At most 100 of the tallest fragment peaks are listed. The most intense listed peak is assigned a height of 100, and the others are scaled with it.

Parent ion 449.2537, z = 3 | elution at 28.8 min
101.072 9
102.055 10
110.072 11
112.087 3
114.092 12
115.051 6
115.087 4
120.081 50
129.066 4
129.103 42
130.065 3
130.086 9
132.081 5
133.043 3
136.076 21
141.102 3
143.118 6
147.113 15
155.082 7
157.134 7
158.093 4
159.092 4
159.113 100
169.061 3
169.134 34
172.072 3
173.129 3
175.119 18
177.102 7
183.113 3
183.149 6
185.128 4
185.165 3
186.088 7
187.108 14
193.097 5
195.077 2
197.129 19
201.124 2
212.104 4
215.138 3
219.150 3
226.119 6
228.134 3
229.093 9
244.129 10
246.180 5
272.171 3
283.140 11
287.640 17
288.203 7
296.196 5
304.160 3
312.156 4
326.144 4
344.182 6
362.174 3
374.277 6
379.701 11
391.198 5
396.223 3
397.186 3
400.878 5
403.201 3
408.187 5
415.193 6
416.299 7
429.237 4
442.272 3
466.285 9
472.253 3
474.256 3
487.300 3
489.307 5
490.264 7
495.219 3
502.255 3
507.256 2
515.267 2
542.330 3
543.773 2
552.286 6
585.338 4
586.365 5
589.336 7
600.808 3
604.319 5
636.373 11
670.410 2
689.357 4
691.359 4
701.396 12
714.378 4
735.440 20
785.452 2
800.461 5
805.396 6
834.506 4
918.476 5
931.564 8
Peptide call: SVGGNPVVFDKVK
Confidence: 0.99
Modified residues: none
Intensity explained: 46%
Bond coverage: 10 of 12
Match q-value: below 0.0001
Protein's organism: Phaeodactylum tricornutum
Precursor neutral mass: 1344.739 Da
Explained peaks: a2 (159.113), Imm-F (120.081), y1-H2O (129.103), y6 (735.440), y1 (147.113), b2 (187.108), b4-H2O (283.140), y5 (636.373), b3 (244.129), int(GGN) (229.093), y8^2 (466.285), y1-NH3 (130.086), y8 (931.564), int(VFDK) (490.264), b5 (415.193), y3 (374.277), b3-H2O (226.119), y2 (246.180), int(FDK) (391.198), int(PVV) (296.196), y4 (489.307), y7 (834.506), int(GGNP) (326.144), b5-H2O (397.186), int(VFD) (362.174), b6-NH3 (495.219)

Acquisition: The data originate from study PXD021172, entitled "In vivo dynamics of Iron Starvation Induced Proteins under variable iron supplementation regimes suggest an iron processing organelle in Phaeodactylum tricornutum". Sample origin: Phaeodactylum tricornutum. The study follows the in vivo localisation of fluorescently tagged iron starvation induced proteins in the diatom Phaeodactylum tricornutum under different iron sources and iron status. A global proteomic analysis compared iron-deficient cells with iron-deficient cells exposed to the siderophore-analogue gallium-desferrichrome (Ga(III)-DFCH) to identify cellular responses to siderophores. Experimental condition: material: cells. enzyme=trypsin. Instrument used: Q Exactive Plus.